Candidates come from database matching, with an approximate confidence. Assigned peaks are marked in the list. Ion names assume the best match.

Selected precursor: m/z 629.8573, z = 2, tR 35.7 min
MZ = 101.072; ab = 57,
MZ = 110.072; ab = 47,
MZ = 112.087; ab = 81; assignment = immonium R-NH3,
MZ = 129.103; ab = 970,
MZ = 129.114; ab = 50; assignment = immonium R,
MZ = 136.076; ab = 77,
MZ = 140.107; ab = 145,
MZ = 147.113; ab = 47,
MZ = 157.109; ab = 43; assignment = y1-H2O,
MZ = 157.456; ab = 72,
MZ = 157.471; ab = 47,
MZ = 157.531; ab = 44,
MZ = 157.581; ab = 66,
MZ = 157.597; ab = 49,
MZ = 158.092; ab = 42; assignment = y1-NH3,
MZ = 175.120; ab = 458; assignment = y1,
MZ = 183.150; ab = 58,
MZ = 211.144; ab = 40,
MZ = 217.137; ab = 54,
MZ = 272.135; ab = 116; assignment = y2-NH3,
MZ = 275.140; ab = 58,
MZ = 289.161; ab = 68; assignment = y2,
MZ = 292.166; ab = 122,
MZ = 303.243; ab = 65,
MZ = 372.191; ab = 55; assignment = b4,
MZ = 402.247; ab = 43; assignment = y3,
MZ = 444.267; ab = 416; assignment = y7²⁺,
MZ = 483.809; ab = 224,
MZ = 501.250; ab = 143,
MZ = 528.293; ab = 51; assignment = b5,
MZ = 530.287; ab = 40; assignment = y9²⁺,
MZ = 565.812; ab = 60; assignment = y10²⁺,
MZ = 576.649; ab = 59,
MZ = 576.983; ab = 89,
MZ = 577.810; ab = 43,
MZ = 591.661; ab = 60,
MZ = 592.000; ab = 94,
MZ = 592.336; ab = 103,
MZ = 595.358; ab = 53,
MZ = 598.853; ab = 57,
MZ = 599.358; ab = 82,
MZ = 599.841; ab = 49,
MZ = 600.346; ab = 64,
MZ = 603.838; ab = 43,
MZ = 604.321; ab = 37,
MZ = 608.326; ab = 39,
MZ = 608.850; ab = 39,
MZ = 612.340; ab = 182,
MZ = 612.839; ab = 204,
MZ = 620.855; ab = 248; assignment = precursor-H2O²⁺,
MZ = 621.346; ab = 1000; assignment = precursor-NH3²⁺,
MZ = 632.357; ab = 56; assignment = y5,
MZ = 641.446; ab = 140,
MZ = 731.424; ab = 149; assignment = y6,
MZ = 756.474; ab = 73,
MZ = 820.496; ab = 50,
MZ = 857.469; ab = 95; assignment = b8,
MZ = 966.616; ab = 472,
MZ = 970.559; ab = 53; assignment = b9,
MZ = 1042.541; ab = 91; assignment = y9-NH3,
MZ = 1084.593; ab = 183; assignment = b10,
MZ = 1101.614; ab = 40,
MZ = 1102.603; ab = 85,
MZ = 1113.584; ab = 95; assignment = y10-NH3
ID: KAGDRVMVLNR - 99%
Monoisotopic mass: 1257.6976 Da; Mass error: +2.0 ppm; Bond coverage: 8 of 10; From protein: Synaptic vesicle membrane protein VAT-1 homolog (VAT1, Q99536); Organism: Homo sapiens

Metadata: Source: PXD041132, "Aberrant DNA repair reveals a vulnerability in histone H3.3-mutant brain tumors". The sample analysed here came from Homo sapiens. Sample details: strain: U2OS; material: cells (histone gel bands from total extract). Proteins were digested with trypsin. The instrument in this experiment was Q Exactive HF; ions were fragmented by HCD.